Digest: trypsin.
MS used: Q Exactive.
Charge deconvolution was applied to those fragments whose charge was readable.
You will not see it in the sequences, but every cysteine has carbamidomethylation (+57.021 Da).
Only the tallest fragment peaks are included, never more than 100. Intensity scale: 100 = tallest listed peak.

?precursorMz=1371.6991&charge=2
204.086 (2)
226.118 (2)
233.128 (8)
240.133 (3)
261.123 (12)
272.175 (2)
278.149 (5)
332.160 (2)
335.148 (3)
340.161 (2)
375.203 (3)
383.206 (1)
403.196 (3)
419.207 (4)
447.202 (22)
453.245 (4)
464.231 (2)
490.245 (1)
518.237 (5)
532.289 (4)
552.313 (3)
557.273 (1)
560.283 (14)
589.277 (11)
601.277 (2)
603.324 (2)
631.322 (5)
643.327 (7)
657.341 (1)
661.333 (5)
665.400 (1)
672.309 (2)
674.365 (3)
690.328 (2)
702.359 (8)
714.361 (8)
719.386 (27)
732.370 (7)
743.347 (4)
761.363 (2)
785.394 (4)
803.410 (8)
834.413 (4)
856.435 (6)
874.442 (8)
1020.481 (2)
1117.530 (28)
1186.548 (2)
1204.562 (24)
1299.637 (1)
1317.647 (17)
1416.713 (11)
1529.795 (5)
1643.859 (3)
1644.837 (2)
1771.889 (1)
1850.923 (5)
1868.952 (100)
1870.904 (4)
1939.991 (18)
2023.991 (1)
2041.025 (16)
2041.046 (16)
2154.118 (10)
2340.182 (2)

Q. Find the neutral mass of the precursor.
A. First m/z − 1.00728, then × 2: 2741.384 Da.

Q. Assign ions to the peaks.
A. 335.148 y2 +CR | 719.386 y6 | 834.413 y7 +D | 1020.481 y9 +GE | 1117.530 y10 +P | 1204.562 y11 +S | 1317.647 y12 +L | 1416.713 y13 +V | 1529.795 y14 +L | 1643.859 y15 +N | 1771.889 y16 +Q | 1868.952 y17 +P | 1939.991 y18 +A | 2041.046 y19 +T | 2154.118 y20 +I | 2340.182 y21 +W | 240.133 b3 +AAP | 403.196 b4 +Y | 589.277 b5 +W | 702.359 b6 +I | 803.410 b7 +T | 874.442 b8 +A | 2023.991 b19 | 1186.548 y11-H2O | 1299.637 y12-H2O | 1850.923 y17-H2O | 785.394 b7-H2O | 856.435 b8-H2O | 375.203 a4 | 674.365 a6 | 226.118 int(PQ) | 233.128 int(PY-CO) | 261.123 int(PY) | 332.160 int(APY) | 340.161 int(PQN) | 447.202 int(PYW) | 453.245 int(PQNL) | 518.237 int(APYW) | 552.313 int(PQNLV) | 560.283 int(PYWI) | 661.333 int(PYWIT) | 665.400 int(PQNLVL) | 732.370 int(PYWITA)

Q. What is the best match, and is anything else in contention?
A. AAPYWITAPQNLVLSPGEDGTLICR (confident)

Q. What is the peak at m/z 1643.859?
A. You are looking at y15 at m/z 1643.859, which corresponds to the last 15 residues (NLVLSPGEDGTLICR), charge 1+.